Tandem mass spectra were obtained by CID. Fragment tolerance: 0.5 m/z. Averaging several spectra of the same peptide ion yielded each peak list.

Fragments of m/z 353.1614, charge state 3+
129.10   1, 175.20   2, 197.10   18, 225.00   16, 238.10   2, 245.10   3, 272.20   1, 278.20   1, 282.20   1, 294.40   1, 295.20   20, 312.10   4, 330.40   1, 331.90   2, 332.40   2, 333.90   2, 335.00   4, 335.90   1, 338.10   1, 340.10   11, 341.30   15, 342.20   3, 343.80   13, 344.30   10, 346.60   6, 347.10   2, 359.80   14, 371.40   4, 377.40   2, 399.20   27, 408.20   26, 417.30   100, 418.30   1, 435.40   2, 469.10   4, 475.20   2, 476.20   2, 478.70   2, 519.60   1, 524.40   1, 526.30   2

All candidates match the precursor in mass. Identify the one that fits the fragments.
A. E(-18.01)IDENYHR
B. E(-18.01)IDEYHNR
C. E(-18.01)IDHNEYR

Choice A, E(-18.01)IDENYHR. In terms of matched b and y ions, the counts are 10 for A, 7 for B and 6 for C.

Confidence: 99%
Fragment ions: 175.20 y1 | 197.10 a2 | 225.00 b2 | 295.20 y4^2 | 340.10 b3 | 359.80 y5^2 | 408.20 y6-H2O^2 | 417.30 y6^2 | 469.10 b4